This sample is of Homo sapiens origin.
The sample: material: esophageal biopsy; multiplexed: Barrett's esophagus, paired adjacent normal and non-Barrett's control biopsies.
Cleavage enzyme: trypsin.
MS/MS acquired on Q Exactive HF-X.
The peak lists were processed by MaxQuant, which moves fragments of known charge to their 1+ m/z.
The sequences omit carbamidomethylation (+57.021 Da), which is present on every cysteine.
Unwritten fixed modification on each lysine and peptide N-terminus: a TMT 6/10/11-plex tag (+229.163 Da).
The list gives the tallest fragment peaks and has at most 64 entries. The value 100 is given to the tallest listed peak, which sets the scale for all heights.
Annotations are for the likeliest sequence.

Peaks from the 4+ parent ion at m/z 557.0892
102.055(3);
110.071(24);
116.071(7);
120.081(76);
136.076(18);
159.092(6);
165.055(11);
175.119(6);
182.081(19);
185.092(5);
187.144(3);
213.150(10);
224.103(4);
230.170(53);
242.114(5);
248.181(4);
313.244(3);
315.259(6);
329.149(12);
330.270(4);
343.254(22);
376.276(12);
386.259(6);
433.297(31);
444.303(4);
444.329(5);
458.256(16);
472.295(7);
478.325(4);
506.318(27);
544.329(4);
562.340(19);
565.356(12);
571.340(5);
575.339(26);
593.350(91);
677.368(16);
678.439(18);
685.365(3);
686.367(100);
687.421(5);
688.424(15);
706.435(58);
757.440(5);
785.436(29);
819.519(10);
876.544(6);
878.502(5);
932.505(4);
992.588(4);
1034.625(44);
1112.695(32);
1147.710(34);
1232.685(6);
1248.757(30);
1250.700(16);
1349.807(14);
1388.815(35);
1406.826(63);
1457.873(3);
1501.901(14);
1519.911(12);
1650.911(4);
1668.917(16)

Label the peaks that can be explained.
{"376.28": "y1", "433.30": "y2", "562.34": "y3", "677.37": "y4", "1034.63": "y5", "1147.71": "y6", "1248.76": "y7", "1349.81": "y8", "1406.83": "y9", "1519.91": "y10", "343.25": "b1", "506.32": "b2", "593.35": "b3", "706.44": "b4", "819.52": "b5", "876.54": "b6", "544.33": "y3-H2O", "1388.82": "y9-H2O", "1501.90": "y10-H2O", "575.34": "b3-H2O", "688.42": "b4-H2O", "315.26": "a1", "478.33": "a2", "565.36": "a3", "678.44": "a4", "687.42": "int TLKD", "102.06": "E immonium", "136.08": "Y immonium", "230.17": "tag ion"}

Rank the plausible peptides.
LYSILGTTLKDEGK (high, 99%)

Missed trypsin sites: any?
Missed cleavages: 1; C-terminal to K10.